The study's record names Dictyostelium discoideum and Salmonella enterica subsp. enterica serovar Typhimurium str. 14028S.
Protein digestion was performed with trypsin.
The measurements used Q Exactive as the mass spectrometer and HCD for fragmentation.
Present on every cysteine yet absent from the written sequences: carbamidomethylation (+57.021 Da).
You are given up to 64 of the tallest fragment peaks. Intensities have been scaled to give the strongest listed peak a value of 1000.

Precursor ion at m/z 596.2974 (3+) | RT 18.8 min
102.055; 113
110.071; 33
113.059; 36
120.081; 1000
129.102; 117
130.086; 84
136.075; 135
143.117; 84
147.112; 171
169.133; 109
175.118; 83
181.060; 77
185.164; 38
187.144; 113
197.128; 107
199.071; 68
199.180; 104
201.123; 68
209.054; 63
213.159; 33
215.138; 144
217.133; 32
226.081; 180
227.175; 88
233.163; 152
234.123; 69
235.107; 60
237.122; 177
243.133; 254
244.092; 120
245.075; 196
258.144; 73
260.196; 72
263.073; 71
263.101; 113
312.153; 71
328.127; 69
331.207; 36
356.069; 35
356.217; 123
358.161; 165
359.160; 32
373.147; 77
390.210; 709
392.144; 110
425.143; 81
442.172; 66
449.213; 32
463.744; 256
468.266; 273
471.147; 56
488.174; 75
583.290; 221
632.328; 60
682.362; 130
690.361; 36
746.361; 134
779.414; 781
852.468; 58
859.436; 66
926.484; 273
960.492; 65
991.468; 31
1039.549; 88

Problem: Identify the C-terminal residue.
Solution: Arginine, i.e. R.

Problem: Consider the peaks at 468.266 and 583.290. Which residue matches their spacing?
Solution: The match is aspartate (D): gap 115.024, residue mass 115.027.

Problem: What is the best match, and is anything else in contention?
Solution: ENFDELLFPVDHVGR - very high

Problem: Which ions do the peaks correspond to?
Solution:
120.08  F immonium
779.41  y7
390.21  y7++
468.27  y4
926.48  y8
463.74  y8++
243.13  int EL
583.29  y5
245.08  int DE
226.08  b2-H2O
358.16  int DEL
215.14  int EL-CO
682.36  y6
356.22  int ELL
244.09  b2
263.10  int FD
102.06  a1
392.14  int FDE
169.13  int PV-CO
197.13  int PV
199.18  int LL-CO
227.18  int LL
175.12  y1
373.15  b3-H2O
488.17  b4-H2O
312.15  int PVD
235.11  int FD-CO
331.21  y3
110.07  H immonium
449.21  int PVDH

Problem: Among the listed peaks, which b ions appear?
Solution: b2.

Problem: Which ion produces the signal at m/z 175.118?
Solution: Ion: y1. m/z: 175.118. Corresponds to the last residue (R), charge 1+.

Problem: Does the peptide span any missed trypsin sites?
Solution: The peptide contains none.